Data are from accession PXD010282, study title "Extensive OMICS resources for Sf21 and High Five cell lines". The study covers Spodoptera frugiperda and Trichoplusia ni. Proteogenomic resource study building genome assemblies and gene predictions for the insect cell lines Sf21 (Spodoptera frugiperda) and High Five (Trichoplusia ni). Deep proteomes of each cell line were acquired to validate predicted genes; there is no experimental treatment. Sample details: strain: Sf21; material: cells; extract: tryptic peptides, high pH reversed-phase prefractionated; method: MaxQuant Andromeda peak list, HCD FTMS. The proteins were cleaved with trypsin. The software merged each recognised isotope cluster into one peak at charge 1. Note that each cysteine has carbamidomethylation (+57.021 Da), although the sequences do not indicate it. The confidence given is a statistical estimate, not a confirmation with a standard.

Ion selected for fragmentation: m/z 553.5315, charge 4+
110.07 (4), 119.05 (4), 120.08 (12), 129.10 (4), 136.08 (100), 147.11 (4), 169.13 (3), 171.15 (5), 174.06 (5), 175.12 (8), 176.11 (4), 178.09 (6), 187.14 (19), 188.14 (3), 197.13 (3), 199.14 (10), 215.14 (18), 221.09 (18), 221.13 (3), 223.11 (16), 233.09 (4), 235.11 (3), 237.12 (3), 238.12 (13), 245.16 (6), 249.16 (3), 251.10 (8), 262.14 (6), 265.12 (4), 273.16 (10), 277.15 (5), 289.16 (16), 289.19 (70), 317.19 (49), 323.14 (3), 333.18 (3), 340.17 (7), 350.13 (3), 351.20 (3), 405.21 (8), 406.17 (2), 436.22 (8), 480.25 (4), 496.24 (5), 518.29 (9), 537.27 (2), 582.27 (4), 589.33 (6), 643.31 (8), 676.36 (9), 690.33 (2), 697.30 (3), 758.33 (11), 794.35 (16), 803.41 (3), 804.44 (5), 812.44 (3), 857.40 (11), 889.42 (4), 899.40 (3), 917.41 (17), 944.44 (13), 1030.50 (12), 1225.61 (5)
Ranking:
#1 EHVHGDELILTYGASAITER (confidence 90%)
Elemental formula: C96H151N27O33
Intensity explained: 28%
Bond coverage: 7 of 19
Residues the ladder does not order: E1-L8, L10-A14, T18-E19
Interpreted peaks: 175.12 (y1) | 405.21 (y3) | 518.29 (y4) | 589.33 (y5) | 676.36 (y6) | 917.41 (b8) | 1030.50 (b9) | 899.40 (b8-H2O) | 889.42 (a8) | 110.07 (H immonium) | 136.08 (Y immonium)